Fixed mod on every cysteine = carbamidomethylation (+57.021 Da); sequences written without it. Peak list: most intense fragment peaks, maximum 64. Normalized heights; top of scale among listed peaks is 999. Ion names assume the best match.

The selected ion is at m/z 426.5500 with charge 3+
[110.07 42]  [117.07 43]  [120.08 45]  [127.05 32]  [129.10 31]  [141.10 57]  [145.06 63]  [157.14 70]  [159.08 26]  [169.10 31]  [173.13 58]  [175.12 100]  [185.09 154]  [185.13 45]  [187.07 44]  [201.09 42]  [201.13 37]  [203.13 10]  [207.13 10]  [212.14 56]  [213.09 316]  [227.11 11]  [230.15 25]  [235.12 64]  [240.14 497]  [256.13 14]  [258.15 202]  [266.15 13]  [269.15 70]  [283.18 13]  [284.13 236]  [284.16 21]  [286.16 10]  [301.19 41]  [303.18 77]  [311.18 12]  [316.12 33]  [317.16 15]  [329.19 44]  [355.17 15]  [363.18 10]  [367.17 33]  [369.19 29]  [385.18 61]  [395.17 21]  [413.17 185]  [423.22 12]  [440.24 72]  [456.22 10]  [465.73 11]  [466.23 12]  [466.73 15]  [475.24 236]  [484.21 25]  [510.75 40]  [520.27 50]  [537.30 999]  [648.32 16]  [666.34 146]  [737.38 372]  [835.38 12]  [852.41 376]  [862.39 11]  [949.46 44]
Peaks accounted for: y1 (175.12); y2 (303.18); y3 (440.24); y4 (537.30); y4^2 (269.15); y5 (666.34); y6 (737.38); y6^2 (369.19); y7 (852.41); y8 (949.46); y8^2 (475.24); y9^2 (510.75); b2 (145.06); b3 (258.15); b4 (329.19); y2-NH3 (286.16); y3-NH3 (423.22); y4-NH3 (520.27); y5-H2O (648.32); y7-NH3 (835.38); y8-H2O^2 (466.23); b2-H2O (127.05); b3-H2O (240.14); b4-H2O (311.18); a2 (117.07); a3 (230.15); a4 (301.19); internal AP-CO (141.10); internal LA-CO (157.14); internal DA-CO (159.08); internal AP (169.10); internal SL-CO (173.13); internal PD-CO (185.09); internal LA (185.13); internal DA (187.07); internal AE (201.09); internal SL (201.13); internal PH-CO (207.13); internal PD (213.09); internal EP (227.11); internal PH (235.12); internal APD (284.13); internal DAE (316.12); internal APDA (355.17); internal PHQ (363.18); internal PDAE (413.17); Imm-H (110.07)
Suggested sequence: GSLAPDAEPHQR
Probability: 0.99
Modifications: none
Precursor error: +9.5 ppm
Intensity explained: 93%
Bonds covered: 10 of 11
Species: Homo sapiens
Observed mass: 1276.628 Da
Order taken from the database: G1-S2

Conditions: The sample is from Homo sapiens. Ion dissociation was performed by HCD.